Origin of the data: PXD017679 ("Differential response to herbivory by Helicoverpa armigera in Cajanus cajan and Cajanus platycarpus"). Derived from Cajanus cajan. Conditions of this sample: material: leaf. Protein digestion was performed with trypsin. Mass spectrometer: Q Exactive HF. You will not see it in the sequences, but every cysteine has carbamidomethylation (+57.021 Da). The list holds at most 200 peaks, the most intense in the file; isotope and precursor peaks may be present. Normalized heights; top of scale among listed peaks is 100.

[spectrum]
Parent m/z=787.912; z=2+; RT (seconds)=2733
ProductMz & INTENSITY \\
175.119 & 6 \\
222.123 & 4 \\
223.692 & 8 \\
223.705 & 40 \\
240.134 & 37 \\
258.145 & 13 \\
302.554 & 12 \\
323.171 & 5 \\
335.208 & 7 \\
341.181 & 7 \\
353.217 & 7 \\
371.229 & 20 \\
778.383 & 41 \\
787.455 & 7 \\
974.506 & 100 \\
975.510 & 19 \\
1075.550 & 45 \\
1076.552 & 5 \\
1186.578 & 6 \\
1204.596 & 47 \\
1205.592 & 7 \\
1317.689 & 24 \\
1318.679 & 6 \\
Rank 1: EKIETPVPTQYNR
Confidence: confident, 99%
Competing matches: none found
PTMs: none
Calculated mass: 1573.8100 Da
Intensity explained: 80%
Bonds covered: 6 of 12
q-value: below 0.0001
Taxon: Cajanus cajan
What each peak is:
175.119  y1
778.383  y6
974.506  y8
1075.550  y9
1204.596  y10
1317.689  y11
258.145  b2
371.229  b3
1186.578  y10-H2O
240.134  b2-H2O
353.217  b3-H2O
975.510  y8 13C
1076.552  y9 13C
1205.592  y10 13C